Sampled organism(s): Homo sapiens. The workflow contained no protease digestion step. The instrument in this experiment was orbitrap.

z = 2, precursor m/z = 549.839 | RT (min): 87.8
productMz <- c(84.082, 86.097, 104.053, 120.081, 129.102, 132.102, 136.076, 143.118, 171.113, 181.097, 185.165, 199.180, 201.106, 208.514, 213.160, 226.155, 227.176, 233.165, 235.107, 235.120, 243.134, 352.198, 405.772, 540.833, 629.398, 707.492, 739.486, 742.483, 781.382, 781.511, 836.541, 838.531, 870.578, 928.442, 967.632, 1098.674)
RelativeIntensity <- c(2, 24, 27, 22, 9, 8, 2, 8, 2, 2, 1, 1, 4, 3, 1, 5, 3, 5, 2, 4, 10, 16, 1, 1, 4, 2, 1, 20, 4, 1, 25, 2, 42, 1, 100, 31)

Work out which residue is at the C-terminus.
It is leucine or isoleucine (L/I).

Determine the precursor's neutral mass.
1097.663 Da = 2 × (m/z − 1.00728).

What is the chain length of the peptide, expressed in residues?
9 residues.

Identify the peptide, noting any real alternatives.
MPKLRVLEL, confident

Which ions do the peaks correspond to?
132.102 y(1); 629.398 y(5); 742.483 y(6); 870.578 y(7); 967.632 y(8); 838.531 b(7); 243.134 y(2)-18; 201.106 a(2); 540.833 prec-18^2; 1098.674 prec; 185.165 int VL-28; 213.160 int VL; 226.155 int PK; 707.492 int PKLRVL; 84.082 K-17 immonium; 86.097 L/I immonium; 104.053 M immonium

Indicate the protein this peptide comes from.
F-box/LRR-repeat protein 12 (FBXL12, Q9NXK8), residues 281 to 289.

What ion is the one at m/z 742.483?
The ion at m/z 742.483 is y(6), corresponding to the last 6 residues (LRVLEL), charge 1+.

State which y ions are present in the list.
y1, y5, y6, y7 and y8.